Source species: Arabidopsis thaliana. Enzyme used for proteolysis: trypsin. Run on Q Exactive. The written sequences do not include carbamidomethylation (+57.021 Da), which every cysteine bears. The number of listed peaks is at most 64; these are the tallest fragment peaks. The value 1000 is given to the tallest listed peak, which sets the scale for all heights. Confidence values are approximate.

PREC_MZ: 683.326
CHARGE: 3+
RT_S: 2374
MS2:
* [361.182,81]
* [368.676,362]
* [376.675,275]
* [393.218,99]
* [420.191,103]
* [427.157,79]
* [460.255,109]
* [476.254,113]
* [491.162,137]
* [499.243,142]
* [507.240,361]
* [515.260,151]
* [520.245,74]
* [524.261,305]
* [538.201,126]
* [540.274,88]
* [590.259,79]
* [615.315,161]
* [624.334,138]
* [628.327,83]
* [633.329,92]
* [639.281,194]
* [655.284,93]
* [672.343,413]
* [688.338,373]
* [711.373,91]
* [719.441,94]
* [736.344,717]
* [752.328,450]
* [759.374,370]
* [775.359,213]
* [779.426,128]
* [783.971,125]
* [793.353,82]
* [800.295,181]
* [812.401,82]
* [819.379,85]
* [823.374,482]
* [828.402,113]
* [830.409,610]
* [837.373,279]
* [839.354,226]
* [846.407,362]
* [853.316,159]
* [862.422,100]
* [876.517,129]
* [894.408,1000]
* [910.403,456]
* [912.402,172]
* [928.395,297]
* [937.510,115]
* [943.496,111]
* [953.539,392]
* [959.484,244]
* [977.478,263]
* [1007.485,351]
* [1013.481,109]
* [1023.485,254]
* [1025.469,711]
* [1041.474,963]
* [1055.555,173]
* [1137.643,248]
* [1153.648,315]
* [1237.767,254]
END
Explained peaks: 368.68: y6(2+), 393.22: y3, 491.16: PDMM(+15.99) internal, 507.24: y4-NH3, 520.25: EFDK internal, 524.26: y4, 538.20: b5, 639.28: y5, 672.34: y6-CH4SO, 736.34: y6, 759.37: y7-CH4SO, 800.30: b7, 819.38: b15-H2O(2+), 823.37: y7, 830.41: y8-CH4SO, 894.41: y8, 928.40: b8, 943.50: y9-CH4SO, 977.48: b9-CH4SO, 1007.49: y9, 1013.48: a9, 1023.49: b9-H2O, 1041.47: b9
Possible identities:
  GGFM(+15.99)EFDKLIASPDMM(+15.99)VK (prob. 80%)
  GGFM(+15.99)EFDKLIASPDM(+15.99)MVK (prob. 15%)
The fragments leave the site open.
Measured neutral mass: 2046.956 Da